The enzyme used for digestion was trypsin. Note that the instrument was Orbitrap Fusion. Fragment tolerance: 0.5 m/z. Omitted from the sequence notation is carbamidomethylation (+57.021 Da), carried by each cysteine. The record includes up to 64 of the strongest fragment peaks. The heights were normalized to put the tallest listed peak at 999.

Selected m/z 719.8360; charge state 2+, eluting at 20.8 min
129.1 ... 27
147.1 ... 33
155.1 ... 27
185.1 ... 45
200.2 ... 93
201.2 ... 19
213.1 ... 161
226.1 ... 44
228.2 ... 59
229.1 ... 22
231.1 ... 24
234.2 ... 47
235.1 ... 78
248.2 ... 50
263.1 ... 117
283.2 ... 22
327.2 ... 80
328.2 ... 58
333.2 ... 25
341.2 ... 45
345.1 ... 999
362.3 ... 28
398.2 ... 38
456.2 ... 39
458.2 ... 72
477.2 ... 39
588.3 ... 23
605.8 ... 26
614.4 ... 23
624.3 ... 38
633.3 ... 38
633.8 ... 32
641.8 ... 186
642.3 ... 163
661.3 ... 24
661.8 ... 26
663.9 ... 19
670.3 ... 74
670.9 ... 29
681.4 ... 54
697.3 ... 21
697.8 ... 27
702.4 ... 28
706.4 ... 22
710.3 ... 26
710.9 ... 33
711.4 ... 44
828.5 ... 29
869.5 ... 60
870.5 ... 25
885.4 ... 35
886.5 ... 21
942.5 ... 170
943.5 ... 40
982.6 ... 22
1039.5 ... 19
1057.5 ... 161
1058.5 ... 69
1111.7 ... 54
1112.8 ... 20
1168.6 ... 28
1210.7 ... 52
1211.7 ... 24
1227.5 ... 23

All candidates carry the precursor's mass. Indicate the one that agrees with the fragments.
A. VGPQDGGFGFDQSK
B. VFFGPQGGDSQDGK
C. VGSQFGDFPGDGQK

Best fit: A

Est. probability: 0.99
Ion assignments:
147.1: y1+
234.2: y2+
362.3: y3+
477.2: y4+
624.3: y5+
681.4: y6+
828.5: y7+
885.4: y8+
942.5: y9+
1057.5: y10+
641.8: y12++
345.1: y3-NH3+
1039.5: y10-H2O+
1168.6: y11-NH3+
226.1: a3+
886.5: y8+ isotope
943.5: y9+ isotope
1058.5: y10+ isotope